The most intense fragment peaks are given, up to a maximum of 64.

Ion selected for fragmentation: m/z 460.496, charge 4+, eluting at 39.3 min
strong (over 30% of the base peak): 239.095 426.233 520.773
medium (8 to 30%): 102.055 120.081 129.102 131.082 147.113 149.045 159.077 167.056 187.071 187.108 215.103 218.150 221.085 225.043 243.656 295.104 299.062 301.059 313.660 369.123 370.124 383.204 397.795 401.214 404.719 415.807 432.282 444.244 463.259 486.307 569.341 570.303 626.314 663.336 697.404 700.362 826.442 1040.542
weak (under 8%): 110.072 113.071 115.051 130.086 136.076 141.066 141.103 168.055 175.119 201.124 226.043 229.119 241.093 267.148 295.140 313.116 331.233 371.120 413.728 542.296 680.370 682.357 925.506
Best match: RASKAGEVDVEQHTLAK
Probability correct: 99%
Elemental formula: C77H131N25O27
From protein: G2/mitotic-specific cyclin-B2 (CCNB2, O95067)
Residues: 272-288
Protein's organism: Homo sapiens
Ion assignments:
ion	m/z
y1	147.113
y2	218.150
y3	331.233
y4	432.282
y5	569.341
y6	697.404
y7	826.442
y7 2+	413.728
y8	925.506
y8 2+	463.259
y9	1040.542
y9 2+	520.773
y10 2+	570.303
y12 2+	663.336
b7	700.362
b8 3+	267.148
y1-H2O	129.102
y1-NH3	130.086
y2-NH3	201.124
y6-NH3	680.370
y7-H2O 2+	404.719
y11-NH3 2+	626.314
b7-H2O	682.357
immonium E	102.055
immonium H	110.072

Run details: Sample species: Homo sapiens. Experimental condition: strain: Jurkat; extract: K-GG peptide immunoprecipitation; method: SILAC triple labelling (light/medium/heavy), basic reversed-phase fractionation; fraction: basic reversed-phase fraction 2. Protein digestion was performed with trypsin. How were the ions fragmented? By HCD.